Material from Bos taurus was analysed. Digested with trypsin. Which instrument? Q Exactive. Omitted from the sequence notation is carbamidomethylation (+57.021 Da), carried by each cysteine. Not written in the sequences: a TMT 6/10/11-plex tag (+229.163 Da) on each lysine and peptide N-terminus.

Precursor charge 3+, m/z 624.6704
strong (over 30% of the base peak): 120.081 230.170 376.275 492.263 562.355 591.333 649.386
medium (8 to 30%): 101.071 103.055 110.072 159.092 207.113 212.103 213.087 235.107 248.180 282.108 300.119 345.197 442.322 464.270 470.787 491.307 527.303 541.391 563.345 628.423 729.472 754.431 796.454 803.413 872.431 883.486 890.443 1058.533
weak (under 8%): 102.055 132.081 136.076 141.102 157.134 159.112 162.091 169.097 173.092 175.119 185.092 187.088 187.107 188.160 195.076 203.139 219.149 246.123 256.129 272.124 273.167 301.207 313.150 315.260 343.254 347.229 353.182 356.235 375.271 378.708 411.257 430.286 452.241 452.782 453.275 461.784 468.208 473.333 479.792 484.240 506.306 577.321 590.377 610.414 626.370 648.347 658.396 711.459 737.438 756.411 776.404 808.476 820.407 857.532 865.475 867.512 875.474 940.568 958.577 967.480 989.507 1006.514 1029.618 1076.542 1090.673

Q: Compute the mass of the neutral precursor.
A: 1870.989 Da. Working: subtract the proton mass 1.00728 from the m/z, then multiply by 3.

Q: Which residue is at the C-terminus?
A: Residue: lysine (K).

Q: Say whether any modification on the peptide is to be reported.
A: Reportable modification: yes; deamidation on N5.

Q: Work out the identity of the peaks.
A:
120.081  F immonium
591.333  b3
376.275  y1
649.386  y3
230.170  tag ion
492.263  b2
562.355  y2
803.413  b5
159.092  W immonium
207.113  internal SF-28
890.443  b6
282.108  internal PN[Deamidated]S-18
883.486  y5
345.197  b1
872.431  b6-18
213.087  internal PN[Deamidated]
796.454  y4
300.119  internal PN[Deamidated]S
1058.533  b8-18
464.270  a2
235.107  internal SF
159.112  internal SV-28
273.167  y2-17^2
185.092  internal PN[Deamidated]-28
989.507  b7
187.107  internal SV
169.097  internal SV-18
1076.542  b8
865.475  y5-18

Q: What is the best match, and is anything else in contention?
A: DFVPN[Deamidated]SVSFSWK
Conf.: very strong

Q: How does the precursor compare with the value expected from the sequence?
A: Calc. m/z 624.6696, error +1.2 ppm.

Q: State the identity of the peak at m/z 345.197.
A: The peak at m/z 345.197 is assigned to b1, which represents the first residue (D), charge 1+.